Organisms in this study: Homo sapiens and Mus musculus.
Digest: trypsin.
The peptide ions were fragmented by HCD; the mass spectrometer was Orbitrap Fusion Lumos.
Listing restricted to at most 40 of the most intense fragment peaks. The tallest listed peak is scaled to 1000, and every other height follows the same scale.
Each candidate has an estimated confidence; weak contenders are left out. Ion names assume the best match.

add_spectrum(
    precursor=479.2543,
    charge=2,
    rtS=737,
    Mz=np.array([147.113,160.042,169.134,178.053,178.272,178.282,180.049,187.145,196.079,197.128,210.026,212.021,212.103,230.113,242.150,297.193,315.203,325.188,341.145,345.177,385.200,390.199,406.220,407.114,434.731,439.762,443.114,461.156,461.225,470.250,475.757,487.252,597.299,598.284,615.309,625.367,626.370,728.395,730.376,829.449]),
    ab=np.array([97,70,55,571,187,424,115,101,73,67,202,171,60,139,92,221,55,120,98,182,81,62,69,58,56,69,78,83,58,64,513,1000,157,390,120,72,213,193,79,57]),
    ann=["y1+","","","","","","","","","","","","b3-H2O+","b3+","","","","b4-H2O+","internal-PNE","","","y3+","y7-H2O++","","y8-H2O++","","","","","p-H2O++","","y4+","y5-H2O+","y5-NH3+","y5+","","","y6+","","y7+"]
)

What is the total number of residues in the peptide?
Residues: 9.

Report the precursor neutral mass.
Neutral mass: 956.494 Da; formula: (m/z − 1.00728) × 2.

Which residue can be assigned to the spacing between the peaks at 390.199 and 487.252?
The two peaks differ by 97.053; this matches proline (P), residue mass 97.053.

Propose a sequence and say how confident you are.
{"AGTLQPNEK": "secure"}

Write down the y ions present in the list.
y1, y3, y4, y5, y6 and y7.

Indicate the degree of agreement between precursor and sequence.
Since the calculated m/z is 479.2536, the error works out to +1.4 ppm.